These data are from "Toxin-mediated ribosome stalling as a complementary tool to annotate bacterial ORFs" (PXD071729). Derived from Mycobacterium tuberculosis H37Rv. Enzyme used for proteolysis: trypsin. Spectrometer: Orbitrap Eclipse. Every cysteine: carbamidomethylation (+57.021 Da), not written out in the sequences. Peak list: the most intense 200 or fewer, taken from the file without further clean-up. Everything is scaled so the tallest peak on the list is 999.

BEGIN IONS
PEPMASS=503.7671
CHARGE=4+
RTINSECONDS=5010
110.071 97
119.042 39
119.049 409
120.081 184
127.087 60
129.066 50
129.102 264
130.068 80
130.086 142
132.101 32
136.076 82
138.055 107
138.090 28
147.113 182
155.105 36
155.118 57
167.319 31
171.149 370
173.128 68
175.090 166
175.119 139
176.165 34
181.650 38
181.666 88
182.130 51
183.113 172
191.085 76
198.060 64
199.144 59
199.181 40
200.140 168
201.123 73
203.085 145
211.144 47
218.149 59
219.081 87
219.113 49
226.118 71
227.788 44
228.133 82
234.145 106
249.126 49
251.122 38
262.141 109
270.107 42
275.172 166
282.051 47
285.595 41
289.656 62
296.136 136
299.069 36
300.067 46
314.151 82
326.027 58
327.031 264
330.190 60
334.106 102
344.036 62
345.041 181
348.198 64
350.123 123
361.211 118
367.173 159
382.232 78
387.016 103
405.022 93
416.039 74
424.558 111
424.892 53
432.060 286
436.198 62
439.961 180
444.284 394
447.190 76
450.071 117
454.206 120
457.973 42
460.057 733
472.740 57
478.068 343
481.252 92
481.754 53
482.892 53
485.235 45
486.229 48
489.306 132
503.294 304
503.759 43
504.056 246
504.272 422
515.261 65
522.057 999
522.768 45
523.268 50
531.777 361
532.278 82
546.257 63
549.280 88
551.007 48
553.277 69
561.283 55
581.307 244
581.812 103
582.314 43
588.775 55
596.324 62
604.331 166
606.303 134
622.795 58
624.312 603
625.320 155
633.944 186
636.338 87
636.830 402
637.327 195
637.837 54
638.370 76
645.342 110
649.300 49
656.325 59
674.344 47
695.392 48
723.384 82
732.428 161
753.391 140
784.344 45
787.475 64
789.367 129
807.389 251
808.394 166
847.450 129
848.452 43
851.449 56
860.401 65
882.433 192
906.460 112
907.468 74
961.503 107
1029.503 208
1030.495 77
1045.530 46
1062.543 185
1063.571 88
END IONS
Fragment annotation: 110.071 [H immonium], 129.102 [y1-H2O], 130.086 [y1-NH3], 138.090 [y3^2], 147.113 [y1], 200.140 [y2-H2O], 201.123 [y2-NH3], 218.149 [y2], 275.172 [y3], 296.136 [b3], 367.173 [b4], 436.198 [b5-H2O], 454.206 [b5], 472.740 [y9-NH3^2], 481.252 [y9^2], 481.754 [y9^2 iso1], 489.306 [y5], 522.768 [y10-H2O^2], 523.268 [y10-NH3^2], 531.777 [y10^2], 532.278 [y10^2 iso1], 549.280 [b6-H2O], 581.307 [y11^2], 581.812 [y11^2 iso1], 582.314 [y11^2 iso2], 604.331 [y6], 606.303 [b7-H2O], 624.312 [b7], 625.320 [b7 iso1], 636.338 [y12-H2O^2], 636.830 [y12-NH3^2], 637.327 [y12-NH3^2 iso1], 645.342 [y12^2], 723.384 [b8], 732.428 [y7], 847.450 [y8], 848.452 [y8 iso1], 851.449 [b9], 961.503 [y9], 1045.530 [y10-NH3], 1062.543 [y10]
Candidate sequences:
1. ASHASLGVQVTNDKDTLGAK | 0.99
Modifications: none | Elemental formula: C84H142N26O31 | Error: +2.9 ppm | Bond coverage: 15 of 19 | Organism: Mycobacterium tuberculosis | Observed mass: 2011.039 Da
Likely interfering peptide: MAM[Oxidation]MFEDGHPLSK, 3+, precursor 503.89. Ions: 203.085 [b2], 234.145 [y2], 350.123 [b3], 444.284 [y4], 753.391 [y7], 882.433 [y8], 1029.503 [y9]